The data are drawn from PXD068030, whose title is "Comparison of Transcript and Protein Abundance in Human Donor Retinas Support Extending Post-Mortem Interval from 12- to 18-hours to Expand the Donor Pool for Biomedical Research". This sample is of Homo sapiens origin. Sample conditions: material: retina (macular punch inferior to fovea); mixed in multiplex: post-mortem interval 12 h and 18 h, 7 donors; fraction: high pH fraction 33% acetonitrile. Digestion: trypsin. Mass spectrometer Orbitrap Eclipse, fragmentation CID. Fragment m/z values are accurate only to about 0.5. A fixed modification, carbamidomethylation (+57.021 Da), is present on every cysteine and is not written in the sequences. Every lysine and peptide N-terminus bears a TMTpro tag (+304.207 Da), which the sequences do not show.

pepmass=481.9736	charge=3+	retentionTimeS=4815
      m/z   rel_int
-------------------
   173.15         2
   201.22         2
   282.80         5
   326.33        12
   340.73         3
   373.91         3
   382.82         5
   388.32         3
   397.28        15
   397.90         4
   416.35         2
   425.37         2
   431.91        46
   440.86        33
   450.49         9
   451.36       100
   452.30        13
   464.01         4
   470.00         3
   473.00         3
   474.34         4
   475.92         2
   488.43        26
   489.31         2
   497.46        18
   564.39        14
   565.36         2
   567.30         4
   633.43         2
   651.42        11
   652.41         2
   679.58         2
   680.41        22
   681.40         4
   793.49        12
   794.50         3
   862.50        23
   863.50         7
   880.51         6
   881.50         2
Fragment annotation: y(2)++ 282.80, y(3)++ 326.33, y(4)-H2O++ 373.91, y(4)++ 382.82, b(4)-H2O++ 388.32, b(4)++ 397.28, b(5)-H2O++ 431.91, b(5)++ 440.86, y(1) 451.36, y(1) isotope 452.30, b(6)-H2O++ 488.43, b(6)++ 497.46, y(2) 564.39, y(2) isotope 565.36, b(2) 567.30, y(3)-H2O 633.43, y(3) 651.42, b(3) 680.41, b(3) isotope 681.40, b(4) 793.49, b(4) isotope 794.50, b(5)-H2O 862.50, b(5)-H2O isotope 863.50, b(5) 880.51, b(5) isotope 881.50
Top candidate: DFLLSLK
Confidence: firm, 99%
PTMs: only the fixed ones
Elemental formula: C56[13C]14H116N10[15N]4O17
Calculated monoisotopic mass: 1442.8994 Da
Precursor error: -0.3 ppm
Intensity explained: 90%
Bonds covered: 5 of 6
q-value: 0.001
Protein: Kinectin (KTN1, Q86UP2)
Location: 286-292
Neutral mass: 1442.899 Da
Order taken from the database: D1-F2